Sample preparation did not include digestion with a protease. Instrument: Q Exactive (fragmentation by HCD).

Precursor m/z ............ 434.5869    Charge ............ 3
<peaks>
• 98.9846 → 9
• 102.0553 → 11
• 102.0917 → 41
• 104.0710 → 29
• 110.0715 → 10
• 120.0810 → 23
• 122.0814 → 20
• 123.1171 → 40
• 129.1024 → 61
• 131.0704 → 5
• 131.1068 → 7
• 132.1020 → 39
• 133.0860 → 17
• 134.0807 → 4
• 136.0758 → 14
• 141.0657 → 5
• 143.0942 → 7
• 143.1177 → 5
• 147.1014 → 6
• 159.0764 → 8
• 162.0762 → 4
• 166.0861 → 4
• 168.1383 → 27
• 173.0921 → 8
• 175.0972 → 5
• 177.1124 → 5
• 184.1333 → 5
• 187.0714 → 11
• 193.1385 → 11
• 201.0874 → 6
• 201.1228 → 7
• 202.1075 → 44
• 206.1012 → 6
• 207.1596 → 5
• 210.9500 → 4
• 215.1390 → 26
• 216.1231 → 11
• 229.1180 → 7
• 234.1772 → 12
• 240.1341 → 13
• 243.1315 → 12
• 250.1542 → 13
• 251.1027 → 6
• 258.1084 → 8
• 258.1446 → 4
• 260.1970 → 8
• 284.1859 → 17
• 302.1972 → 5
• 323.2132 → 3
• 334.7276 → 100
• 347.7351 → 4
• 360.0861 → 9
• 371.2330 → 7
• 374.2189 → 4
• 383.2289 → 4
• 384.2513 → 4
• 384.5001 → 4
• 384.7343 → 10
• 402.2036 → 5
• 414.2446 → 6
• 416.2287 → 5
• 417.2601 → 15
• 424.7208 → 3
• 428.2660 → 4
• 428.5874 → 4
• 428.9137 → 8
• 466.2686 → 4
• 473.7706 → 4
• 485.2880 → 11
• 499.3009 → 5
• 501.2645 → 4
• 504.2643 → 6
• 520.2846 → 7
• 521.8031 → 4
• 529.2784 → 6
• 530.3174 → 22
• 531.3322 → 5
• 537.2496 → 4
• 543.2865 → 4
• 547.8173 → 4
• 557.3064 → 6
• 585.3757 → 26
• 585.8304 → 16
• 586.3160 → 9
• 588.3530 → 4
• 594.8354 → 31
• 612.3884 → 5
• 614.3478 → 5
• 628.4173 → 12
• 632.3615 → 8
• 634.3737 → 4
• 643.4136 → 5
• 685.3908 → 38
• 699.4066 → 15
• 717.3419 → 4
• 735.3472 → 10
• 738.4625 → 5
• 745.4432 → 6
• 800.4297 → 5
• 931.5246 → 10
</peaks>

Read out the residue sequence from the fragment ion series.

The precursor sits at m/z 434.5869 with charge 3+, so the neutral mass is 1300.739 Da.

y series (read from the C-terminus; start 19.018, water plus a proton):
y1 132.1020: +113.0842 = L/I
y2 260.1970: +128.0950 = K
y4 504.2643: +244.0673 = possibly D + E
y5 632.3615: +128.0972 = K
y6 745.4432: +113.0817 = L/I
y7 931.5246: +186.0814 = W
Taking the last y ion from MH+ leaves 370.22 = an unresolved gap

b ladder from the N-terminus, baseline proton = 1.007:
b2 243.1315: +242.1242 = possibly E + L/I, or K + N
b3 371.2330: +128.1015 = K
b4 557.3064: +186.0734 = W

Combined: [242.1242 Da]KWLK[244.0673 Da]KL. These steps give only the mass of each gap. L = Leu or Ile.

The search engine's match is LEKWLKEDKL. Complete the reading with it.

242.1242: LE, 242.127 by calculation
244.0673: ED, 244.070 by calculation
Total: 1300.739 Da calculated, 1300.739 Da from the precursor.

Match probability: 99%
Fragment matches: 132.10 = y1 | 260.20 = y2 | 504.26 = y4 | 632.36 = y5 | 745.44 = y6 | 931.52 = y7 | 466.27 = y7++ | 530.32 = y8++ | 594.84 = y9++ | 243.13 = b2 | 371.23 = b3 | 557.31 = b4 | 585.83 = b9++ | 614.35 = y5-H2O | 521.80 = y8-NH3++ | 586.32 = y9-NH3++ | 177.11 = b3-H2O++ | 215.14 = a2 | 428.59 = prec-H2O+++ | 428.91 = prec-NH3+++ | 428.27 = int KWL | 501.26 = int KEDK | 102.06 = immonium E